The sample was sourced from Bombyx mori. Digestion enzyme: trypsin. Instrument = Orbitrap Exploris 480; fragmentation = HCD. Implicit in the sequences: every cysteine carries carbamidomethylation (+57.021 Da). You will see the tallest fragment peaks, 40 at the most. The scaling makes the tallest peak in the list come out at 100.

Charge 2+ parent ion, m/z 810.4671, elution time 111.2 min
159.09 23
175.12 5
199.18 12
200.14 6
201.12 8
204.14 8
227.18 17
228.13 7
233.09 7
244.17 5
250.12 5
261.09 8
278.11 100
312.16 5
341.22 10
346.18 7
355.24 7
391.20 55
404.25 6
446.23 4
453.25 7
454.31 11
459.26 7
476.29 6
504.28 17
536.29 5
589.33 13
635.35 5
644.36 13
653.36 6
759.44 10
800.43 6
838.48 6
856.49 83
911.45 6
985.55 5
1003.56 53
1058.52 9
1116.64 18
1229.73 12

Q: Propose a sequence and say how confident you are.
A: YNILIFPGIGQTVGK (0.90)

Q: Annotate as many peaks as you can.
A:
278.11 → b2+
856.49 → y9+
391.20 → b3+
1003.56 → y10+
1116.64 → y11+
504.28 → b4+
227.18 → internal IL
589.33 → y6+
1229.73 → y12+
199.18 → internal IL-CO
454.31 → internal NILI
341.22 → internal NIL
759.44 → y8+
201.12 → internal TV
261.09 → b2-NH3+
204.14 → y2+
228.13 → internal NI
453.25 → internal PGIGQ
200.14 → internal NI-CO
476.29 → a4+
838.48 → y9-H2O+
404.25 → y4+
250.12 → a2+
985.55 → y10-H2O+

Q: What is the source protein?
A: Alanine--glyoxylate aminotransferase (A0A8R2LVJ8), residues 348 to 362 (shared; other genes: 1).

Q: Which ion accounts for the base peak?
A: m/z 278.11 is labelled b2+, which refers to the first 2 residues (YN), charge 1+.

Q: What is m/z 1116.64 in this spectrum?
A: That's y11+ at m/z 1116.64, in other words the last 11 residues (IFPGIGQTVGK), charge 1+.